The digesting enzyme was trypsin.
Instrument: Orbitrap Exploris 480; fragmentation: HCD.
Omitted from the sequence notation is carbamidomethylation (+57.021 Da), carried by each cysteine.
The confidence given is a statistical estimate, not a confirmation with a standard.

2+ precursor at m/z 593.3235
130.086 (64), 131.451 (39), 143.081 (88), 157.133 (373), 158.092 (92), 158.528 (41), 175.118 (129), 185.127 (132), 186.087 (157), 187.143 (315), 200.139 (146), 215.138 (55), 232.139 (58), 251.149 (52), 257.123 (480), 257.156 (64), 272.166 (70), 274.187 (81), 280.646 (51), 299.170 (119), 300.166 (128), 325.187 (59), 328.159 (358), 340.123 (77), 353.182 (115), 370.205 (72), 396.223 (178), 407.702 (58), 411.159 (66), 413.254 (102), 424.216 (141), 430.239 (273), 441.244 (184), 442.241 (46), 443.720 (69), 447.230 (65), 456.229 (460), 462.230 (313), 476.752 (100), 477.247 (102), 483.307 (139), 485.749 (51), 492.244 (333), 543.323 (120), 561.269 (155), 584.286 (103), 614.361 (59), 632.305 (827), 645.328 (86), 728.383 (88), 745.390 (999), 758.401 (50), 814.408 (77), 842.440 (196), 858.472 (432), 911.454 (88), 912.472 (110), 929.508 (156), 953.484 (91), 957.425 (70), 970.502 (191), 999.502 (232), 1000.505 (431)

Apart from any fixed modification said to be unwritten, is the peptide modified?
Nope.

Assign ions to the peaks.
175.118 y1 +R, 232.139 y2 +G, 447.230 y4 +NT, 561.269 y5 +N, 632.305 y6 +A, 745.390 y7 +I, 858.472 y8 +L, 929.508 y9 +A, 143.081 b2 +AA, 257.123 b3 +N, 328.159 b4 +A, 441.244 b5 +L, 158.092 y1-NH3, 424.216 b5-NH3, 300.166 a4, 157.133 int. AL-CO, 185.127 int. AL, 186.087 int. AN, 299.170 int. NAL, 370.205 int. ANAL

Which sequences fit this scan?
AANALIANNTGR [90%]

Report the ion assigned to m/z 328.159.
For m/z 328.159, the assignment is b4: the first 4 residues (AANA), charge 1+.

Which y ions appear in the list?
y1, y2, y4, y5, y6, y7, y8 and y9.

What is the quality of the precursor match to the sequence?
The m/z calculates to 593.3204, so the error is +5.3 ppm.

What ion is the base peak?
The identity of the m/z 745.390 peak is y7: the last 7 residues (IANNTGR), charge 1+.